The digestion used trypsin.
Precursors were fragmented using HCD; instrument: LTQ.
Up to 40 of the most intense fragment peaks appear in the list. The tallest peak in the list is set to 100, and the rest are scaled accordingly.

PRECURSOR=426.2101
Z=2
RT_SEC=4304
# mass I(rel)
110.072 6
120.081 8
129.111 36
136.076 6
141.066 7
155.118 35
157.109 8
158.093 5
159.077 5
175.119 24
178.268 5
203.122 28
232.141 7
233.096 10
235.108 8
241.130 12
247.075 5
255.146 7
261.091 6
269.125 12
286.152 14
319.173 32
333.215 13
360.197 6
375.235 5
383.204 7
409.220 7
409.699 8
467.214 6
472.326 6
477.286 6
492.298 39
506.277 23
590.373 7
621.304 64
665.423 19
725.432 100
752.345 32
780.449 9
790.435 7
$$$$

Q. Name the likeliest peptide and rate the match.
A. VMDMLSR
Confidence: 0.99
Competing matches: n/a

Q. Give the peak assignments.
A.
y5	621.304
y6	752.345
a2	203.122
y1	175.119
y4	506.277
y1-18	157.109
y1-17	158.093
y3	375.235

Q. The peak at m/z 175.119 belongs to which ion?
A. For m/z 175.119, the assignment is y1: the last residue (R), charge 1+.